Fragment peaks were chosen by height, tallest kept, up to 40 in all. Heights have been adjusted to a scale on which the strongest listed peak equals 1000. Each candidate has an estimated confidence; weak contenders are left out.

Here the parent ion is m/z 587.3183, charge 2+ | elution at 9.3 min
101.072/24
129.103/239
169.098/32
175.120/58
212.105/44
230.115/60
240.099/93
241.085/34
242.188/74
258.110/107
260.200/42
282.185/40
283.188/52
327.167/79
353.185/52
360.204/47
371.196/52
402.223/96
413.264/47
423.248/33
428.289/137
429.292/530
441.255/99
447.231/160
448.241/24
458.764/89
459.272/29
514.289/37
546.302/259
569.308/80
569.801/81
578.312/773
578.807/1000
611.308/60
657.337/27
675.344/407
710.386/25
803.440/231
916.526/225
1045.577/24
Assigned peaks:
  175.120 y1 +R
  360.204 y3 +GQ
  447.231 y4 +S
  546.302 y5 +V
  675.344 y6 +E
  803.440 y7 +K
  402.223 y7(2+)
  916.526 y8 +L
  458.764 y8(2+)
  1045.577 y9 +E
  258.110 b2 +QE
  371.196 b3 +L
  657.337 y6-18
  514.289 y9-18(2+)
  240.099 b2-18
  241.085 b2-17
  353.185 b3-18
  611.308 b5-17
  101.072 a1
  230.115 a2
  578.312 parent-18(2+)
  578.807 parent-17(2+)
  242.188 internal-LK
Top hit: QELKEVSGQR
P(correct): 0.99
Other possibilities: none in contention
Modified residues: none | Calculated mass: 1172.6149 Da | Explained intensity: 71% | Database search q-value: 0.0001 | Protein: DNA-directed RNA polymerase subunit beta' (rpoC, A0A1M6LZ86) | Residues: 193-202 | Order not fixed by the main ion series: G8-Q9

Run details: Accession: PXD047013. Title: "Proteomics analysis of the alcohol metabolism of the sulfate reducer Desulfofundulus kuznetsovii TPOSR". Biological source: Desulfofundulus sp. TPOSR. Digest: trypsin. Mass spectrometer: Orbitrap Exploris 480. Fragmentation method: HCD.